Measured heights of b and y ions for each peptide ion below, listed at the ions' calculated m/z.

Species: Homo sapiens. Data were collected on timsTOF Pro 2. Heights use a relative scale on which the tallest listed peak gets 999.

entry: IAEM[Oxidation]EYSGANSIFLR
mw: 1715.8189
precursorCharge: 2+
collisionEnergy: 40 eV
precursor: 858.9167
peak_mz: [435.271,590.249,635.388,753.312,820.468,877.489,1127.584]
rel: [627,861,999,847,806,441,889]
label: ["y3","b5","y5","b6","y7","y8","y10"]

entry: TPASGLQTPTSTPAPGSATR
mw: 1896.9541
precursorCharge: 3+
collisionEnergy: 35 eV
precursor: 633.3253
peak_mz: [246.132,270.145,294.659,330.177,357.177,378.704,434.236,491.257,527.282,571.794,588.310,655.341,659.347,756.389,756.400,857.448,944.480,954.489,1045.527]
rel: [464,480,375,522,433,753,283,464,366,695,999,415,541,762,919,178,593,160,375]
label: ["y5 2+","b3","y6 2+","y7 2+","b4","y8 2+","y4","y5","b6","y12 2+","y6","b7","y7","b8","y8","y9","y10","b10","y11"]

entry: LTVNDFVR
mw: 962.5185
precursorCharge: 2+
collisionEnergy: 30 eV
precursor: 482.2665
peak_mz: [215.139,274.187,421.256,536.283,543.277,650.326,690.346,749.394,789.414,850.442]
rel: [133,230,212,270,15,717,63,999,129,624]
label: ["b2","y2","y3","y4","b5","y5","b6","y6","b7","y7"]

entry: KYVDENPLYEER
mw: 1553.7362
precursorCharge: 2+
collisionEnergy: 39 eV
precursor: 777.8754
peak_mz: [292.166,391.234,433.204,506.261,596.267,635.304,709.352,749.346,806.404,920.447,959.483,1049.490,1122.547,1164.517,1263.585,1380.632]
rel: [373,400,799,999,211,204,377,446,580,400,500,411,542,603,288,407]
label: ["b2","b3","y3","b4","y4","b5","y5","b6","y6","y7","b8","y8","b9","y9","y10","b11"]

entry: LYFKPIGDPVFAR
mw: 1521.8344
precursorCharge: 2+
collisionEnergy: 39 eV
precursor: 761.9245
peak_mz: [277.155,393.224,424.223,552.318,589.346,704.373,761.394,762.455,874.478,934.503,971.531,1099.626,1246.694]
rel: [563,142,363,295,746,225,223,257,419,225,999,174,26]
label: ["b2","y3","b3","b4","y5","y6","y7","b6","y8","b8","y9","y10","y11"]

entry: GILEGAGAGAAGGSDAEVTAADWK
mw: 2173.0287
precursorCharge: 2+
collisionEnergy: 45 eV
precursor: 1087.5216
peak_mz: [413.239,470.261,519.256,541.298,590.293,669.357,691.341,726.378,790.409,797.415,1105.516,1377.628]
rel: [793,999,951,702,460,678,872,660,575,811,666,520]
label: ["b4","b5","y4","b6","y5","b8","y6","b9","y7","b10","y10","y14"]

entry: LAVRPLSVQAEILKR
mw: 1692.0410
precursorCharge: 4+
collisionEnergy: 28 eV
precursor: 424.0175
peak_mz: [365.235,416.298,529.382,537.351,627.382,658.425,729.462,737.467,836.535,857.520,956.589,1164.674,1277.758]
rel: [999,555,559,712,411,430,564,387,382,726,488,454,335]
label: ["y6 2+","y3","y4","b5","y11 2+","y5","y6","b7","b8","y7","y8","b11","b12"]

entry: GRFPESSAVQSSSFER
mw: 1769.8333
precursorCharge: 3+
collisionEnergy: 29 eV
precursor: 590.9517
peak_mz: [451.230,538.262,625.294,712.326,761.358,832.395,840.385,931.463]
rel: [758,236,999,546,453,463,669,330]
label: ["y3","y4","y5","y6","b7","b8","y7","b9"]

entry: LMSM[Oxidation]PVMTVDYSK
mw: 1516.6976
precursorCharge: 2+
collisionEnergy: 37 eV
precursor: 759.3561
peak_mz: [234.145,245.132,332.164,397.208,479.199,512.235,576.252,675.320,712.351,806.361,843.392,907.409,942.460,1039.513,1186.548,1404.621]
rel: [518,432,662,757,592,518,530,448,654,485,600,456,579,999,292,345]
label: ["y2","b2","b3","y3","b4","y4","b5","b6","y6","b7","y7","b8","y8","y9","y10","y12"]

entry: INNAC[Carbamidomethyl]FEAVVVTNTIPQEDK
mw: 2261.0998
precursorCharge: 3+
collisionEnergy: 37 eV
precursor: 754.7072
peak_mz: [228.134,342.177,391.182,413.214,519.241,523.262,573.245,616.294,720.313,729.378,771.904,830.425,849.356,920.393,944.468,1019.461,1045.516,1118.530,1144.584,1243.653]
rel: [230,337,422,289,373,410,238,999,196,640,271,437,320,320,291,325,279,378,199,274]
label: ["b2","b3","y3","b4","y4","y9 2+","b5","y5","b6","y6","y14 2+","y7","b7","b8","y8","b9","y9","b10","y10","y11"]

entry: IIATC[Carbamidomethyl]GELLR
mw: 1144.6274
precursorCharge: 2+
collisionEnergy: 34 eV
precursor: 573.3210
peak_mz: [401.287,530.330,587.351,616.312,747.382,848.429,858.439,919.467,1032.551]
rel: [239,368,815,345,999,338,296,805,263]
label: ["y3","y4","y5","b6","y6","y7","b8","y8","y9"]